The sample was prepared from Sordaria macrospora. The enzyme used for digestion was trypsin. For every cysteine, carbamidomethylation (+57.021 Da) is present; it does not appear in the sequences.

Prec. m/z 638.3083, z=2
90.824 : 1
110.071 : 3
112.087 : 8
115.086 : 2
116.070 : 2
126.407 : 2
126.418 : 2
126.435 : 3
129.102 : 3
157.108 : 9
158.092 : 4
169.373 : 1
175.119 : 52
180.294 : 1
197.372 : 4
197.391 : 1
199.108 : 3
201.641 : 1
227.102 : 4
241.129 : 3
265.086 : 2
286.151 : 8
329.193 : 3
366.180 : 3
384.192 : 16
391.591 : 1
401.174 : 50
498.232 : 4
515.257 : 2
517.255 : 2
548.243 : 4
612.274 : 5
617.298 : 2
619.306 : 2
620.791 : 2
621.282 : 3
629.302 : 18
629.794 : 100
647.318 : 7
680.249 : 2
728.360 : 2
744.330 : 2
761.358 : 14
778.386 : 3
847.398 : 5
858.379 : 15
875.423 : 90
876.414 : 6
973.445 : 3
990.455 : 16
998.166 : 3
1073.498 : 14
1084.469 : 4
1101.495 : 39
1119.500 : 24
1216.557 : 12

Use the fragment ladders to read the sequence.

Precursor at m/z 638.3083 and 2+, hence neutral mass 1274.602 Da.

We read the y series from the C-terminus, starting from water plus a proton (19.018):
y1 175.119: +156.101 = R
y? 515.257: +340.138 = an unread stretch
y? 629.302: +114.045 = N
y? 728.360: +99.058 = V
y? 875.423: +147.063 = F
y? 990.455: +115.032 = D
y? 1119.500: +129.045 = E
Whole peptide (MH+) minus the last y ion: 156.11 = R

We read the b series from the N-terminus, starting from a proton (1.007):
b2 286.151: +285.144 = possibly E + R, or V + W (order not shown)
b3 401.174: +115.023 = D
b4 548.243: +147.069 = F
b5 647.318: +99.075 = V
b6 761.358: +114.040 = N
b? 1101.495: +340.137 = an unread stretch
Remaining mass between the last b ion and MH+ - H2O: 156.10 = R

Together the steps give REDFVN<340.137>R, with each open stretch written as its mass.

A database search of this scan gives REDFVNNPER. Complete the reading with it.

340.137 Da is NPE, whose residues add up to 340.138.
Peptide mass: 1274.600 Da (calculated).

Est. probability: 99%
Fragment ions:
- precursor-NH3++, 629.794
- y7, 875.423
- y1, 175.119
- b3, 401.174
- b9, 1101.495
- y9, 1119.500
- y5, 629.302
- y3-NH3, 384.192
- y8, 990.455
- b7-NH3, 858.379
- b6, 761.358
- a9, 1073.498
- y1-H2O, 157.108
- imm. R-NH3, 112.087
- b2, 286.151
- b5, 647.318
- y5-NH3, 612.274
- b4, 548.243
- y1-NH3, 158.092
- y4-NH3, 498.232
- int. PE, 227.102
- b9-NH3, 1084.469
- y8-NH3, 973.445
- int. PE-CO, 199.108
- y6, 728.360
- b6-NH3, 744.330
- y4, 515.257